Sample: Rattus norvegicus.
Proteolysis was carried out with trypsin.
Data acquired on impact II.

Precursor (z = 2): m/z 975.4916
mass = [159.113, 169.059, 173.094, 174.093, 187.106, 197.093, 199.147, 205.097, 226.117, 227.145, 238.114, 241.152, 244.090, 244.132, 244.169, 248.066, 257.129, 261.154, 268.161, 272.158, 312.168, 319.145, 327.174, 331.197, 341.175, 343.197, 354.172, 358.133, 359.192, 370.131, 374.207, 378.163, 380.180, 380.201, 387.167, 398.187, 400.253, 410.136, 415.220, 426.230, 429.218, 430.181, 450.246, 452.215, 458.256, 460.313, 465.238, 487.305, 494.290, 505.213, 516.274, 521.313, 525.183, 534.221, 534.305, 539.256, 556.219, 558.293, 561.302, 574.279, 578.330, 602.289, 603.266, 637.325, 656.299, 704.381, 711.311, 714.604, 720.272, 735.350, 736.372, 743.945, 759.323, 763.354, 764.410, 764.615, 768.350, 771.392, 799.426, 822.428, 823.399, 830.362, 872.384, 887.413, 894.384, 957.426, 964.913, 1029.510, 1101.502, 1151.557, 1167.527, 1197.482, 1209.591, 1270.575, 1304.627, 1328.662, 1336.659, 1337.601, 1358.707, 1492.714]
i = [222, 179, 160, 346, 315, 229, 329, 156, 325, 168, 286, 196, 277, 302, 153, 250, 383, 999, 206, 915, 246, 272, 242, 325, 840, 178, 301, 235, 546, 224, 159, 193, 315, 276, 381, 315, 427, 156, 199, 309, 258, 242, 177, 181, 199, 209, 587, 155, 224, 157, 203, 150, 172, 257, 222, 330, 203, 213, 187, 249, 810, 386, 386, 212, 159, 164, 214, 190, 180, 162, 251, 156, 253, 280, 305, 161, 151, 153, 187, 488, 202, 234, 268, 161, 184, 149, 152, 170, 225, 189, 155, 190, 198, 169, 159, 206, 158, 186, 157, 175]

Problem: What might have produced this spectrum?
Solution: {"TAVSVGVQGSGWGWLGFNK": 0.99}

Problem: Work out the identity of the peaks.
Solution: 261.154 (y2), 465.238 (y4), 578.330 (y5), 764.410 (y6), 1151.557 (y10), 1336.659 (y12), 1492.714 (y14), 173.094 (b2), 272.158 (b3), 359.192 (b4), 458.256 (b5), 799.426 (b9), 244.132 (y2-17), 561.302 (y5-17), 341.175 (b4-18), 244.169 (a3), 331.197 (a4), 343.197 (int(VSVG))

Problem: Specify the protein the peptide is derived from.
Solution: Superoxide dismutase [Mn], mitochondrial (Sod2, P07895), residues 136 to 154.